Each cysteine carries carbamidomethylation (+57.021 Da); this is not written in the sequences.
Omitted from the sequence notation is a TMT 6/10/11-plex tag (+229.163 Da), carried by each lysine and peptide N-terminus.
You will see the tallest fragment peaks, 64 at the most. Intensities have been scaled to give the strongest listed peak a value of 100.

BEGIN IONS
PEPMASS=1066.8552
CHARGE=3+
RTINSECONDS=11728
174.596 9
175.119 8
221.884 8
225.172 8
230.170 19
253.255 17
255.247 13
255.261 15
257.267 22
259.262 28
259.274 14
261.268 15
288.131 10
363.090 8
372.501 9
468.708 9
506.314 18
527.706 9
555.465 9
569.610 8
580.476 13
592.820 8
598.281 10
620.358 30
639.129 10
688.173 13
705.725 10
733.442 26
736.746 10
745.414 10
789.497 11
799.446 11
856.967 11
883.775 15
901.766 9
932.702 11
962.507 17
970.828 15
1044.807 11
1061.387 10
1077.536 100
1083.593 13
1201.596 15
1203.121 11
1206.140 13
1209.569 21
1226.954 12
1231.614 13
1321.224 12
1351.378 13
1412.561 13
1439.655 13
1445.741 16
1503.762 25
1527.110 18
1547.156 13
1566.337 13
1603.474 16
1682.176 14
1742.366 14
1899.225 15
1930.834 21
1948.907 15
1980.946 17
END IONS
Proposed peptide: IYNLNDDMACSVAGITSDANVLTNELR, 90%
Modifications: only the fixed ones; Monoisotopic mass: 3197.5536 Da; Precursor mass error: -3.1 ppm; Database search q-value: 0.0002; Observed mass: 3197.544 Da
Ion assignments: 175.119 = y1, 230.170 = intact tag, 506.314 = b2, 620.358 = b3, 733.442 = b4, 745.414 = y6, 962.507 = b6, 1077.536 = b7, 1231.614 = y11, 1439.655 = b10, 1445.741 = y13

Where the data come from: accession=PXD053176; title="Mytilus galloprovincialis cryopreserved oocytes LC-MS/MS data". The analysed material came from Mytilus galloprovincialis. Recorded for this sample: material: oocytes; multiplexed conditions: seawater control, DMSO 1.5 M, ethylene glycol 1.5 M, each cryoprotectant with flash freezing or monitored slow freezing; fraction: 5. The digesting enzyme was trypsin. Instrument | LTQ Orbitrap Elite.